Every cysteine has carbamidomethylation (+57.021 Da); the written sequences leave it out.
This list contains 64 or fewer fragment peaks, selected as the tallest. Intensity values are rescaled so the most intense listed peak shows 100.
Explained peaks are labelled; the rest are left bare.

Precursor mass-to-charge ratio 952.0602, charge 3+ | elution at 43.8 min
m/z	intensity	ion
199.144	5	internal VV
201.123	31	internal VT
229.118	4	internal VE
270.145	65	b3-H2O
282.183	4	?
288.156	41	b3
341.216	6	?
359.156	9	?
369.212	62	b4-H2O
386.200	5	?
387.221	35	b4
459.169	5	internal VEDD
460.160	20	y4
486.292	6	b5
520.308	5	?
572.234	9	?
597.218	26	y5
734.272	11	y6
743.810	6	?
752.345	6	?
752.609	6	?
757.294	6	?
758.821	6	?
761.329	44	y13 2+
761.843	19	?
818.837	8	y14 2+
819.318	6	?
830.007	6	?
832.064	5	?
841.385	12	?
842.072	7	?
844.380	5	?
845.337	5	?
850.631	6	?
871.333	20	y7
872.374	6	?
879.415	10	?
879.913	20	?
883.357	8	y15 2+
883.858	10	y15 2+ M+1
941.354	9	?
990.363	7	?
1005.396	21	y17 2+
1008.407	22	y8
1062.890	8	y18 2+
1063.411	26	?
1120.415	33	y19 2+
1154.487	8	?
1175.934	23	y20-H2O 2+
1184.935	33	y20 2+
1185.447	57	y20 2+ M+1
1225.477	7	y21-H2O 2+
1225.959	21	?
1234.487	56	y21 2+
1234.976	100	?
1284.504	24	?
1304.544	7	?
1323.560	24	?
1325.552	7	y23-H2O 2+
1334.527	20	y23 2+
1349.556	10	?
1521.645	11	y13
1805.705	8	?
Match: SVTVVEDDEDEDGDDLLHHHHGSHC
Probability: 99%
PTMs: only the fixed ones; Calculated monoisotopic mass: 2853.1532 Da; Mass error: +1.9 ppm; Intensity explained: 62%; Backbone bonds with an ion: 15 of 24; Protein: Prelamin-A/C (LMNA, P02545); Species: Homo sapiens; Precursor neutral mass: 2853.159 Da; Residues the ladder does not order: S1-V2, E9-D10, G13-L17, G22-C25

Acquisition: This one is from Homo sapiens. Conditions of this sample: material: peripheral blood mononuclear cell nuclear extract; treatment: none (nuclear proteome); extract: nuclear extract, FASP digest; method: label-free, SAX fractionation; fraction: SAX pH 3. Fragmentation = HCD.